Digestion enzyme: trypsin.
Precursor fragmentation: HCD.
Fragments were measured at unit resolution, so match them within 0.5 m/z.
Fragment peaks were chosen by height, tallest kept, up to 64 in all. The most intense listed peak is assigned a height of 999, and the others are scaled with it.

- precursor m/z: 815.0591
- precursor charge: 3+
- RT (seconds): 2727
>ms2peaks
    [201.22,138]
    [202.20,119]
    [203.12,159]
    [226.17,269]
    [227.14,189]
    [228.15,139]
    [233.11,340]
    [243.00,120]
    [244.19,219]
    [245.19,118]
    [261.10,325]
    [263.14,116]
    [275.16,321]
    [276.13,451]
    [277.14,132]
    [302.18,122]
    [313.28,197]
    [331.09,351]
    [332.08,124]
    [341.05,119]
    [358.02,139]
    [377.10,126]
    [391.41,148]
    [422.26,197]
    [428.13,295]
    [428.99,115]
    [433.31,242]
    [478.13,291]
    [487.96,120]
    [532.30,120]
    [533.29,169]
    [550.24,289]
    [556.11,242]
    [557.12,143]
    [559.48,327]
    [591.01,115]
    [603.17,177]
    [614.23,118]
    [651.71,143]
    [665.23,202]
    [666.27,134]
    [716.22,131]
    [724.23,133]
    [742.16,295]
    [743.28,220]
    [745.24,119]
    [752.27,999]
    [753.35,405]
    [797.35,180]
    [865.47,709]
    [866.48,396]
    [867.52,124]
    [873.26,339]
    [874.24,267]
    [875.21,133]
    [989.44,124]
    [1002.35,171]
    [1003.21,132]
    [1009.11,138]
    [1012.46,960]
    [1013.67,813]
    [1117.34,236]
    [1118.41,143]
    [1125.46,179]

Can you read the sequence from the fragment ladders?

For precursor m/z 815.0591 and charge 3+: neutral mass 2442.155 Da.

y ladder, read from the C-terminal end, beginning with water plus a proton (19.018):
y2 275.16: +256.14 = possibly K/Q + K/Q
y3 422.26: +147.10 = F
y4 550.24: +127.98 = K/Q
y5 665.23: +114.99 = D
y6 752.27: +87.04 = S
y7 865.47: +113.20 = L/I
y8 1012.46: +146.99 = F
y9 1125.46: +113.00 = L/I
Subtract the last y ion from the whole peptide (MH+): 1317.70 = an open gap

b ladder, read from the N-terminal end, beginning with a proton (1.007):
b2 226.17: +225.16 = a gap that fits K/Q + P (order open)
b? 556.11: +329.94 = an open gap
b? 742.16: +186.05 = W
b? 873.26: +131.10 = M
b? 1002.35: +129.09 = E
b? 1117.34: +114.99 = D

Given the precursor mass, the b ion at 1117.34 and the y ion at 1125.46 break bonds that are 201.37 apart: a gap that fits N + S (order open)

So far the sequence reads [gap 225.16][gap 329.94]WMED[gap 201.37]LFLSD(K/Q)F[gap 256.14], with masses in place of the unread parts. Leu and Ile weigh the same, so both are written L.

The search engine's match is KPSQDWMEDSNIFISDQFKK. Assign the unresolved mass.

Gap 225.16 -> KP (225.148)
Gap 329.94 -> SQD (330.118)
Gap 201.37 -> SN (201.075)
Gap 256.14 -> KK (256.190)
Its calculated mass is 2442.153 Da, and the precursor gives 2442.155.

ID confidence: confident
Labelled peaks:
* 752.27 = y6
* 1012.46 = y8
* 865.47 = y7
* 753.35 = y6 M+1
* 866.48 = y7 M+1
* 873.26 = b7
* 559.48 = b9^2
* 275.16 = y2
* 742.16 = b6
* 550.24 = y4
* 226.17 = b2
* 433.31 = y7^2
* 556.11 = b5
* 1117.34 = b9
* 665.23 = y5
* 422.26 = y3
* 1125.46 = y9
* 603.17 = b10^2
* 1002.35 = b8
* 1118.41 = b9 M+1
* 724.23 = b6-H2O
* 1003.21 = b8 M+1
* 716.22 = b12^2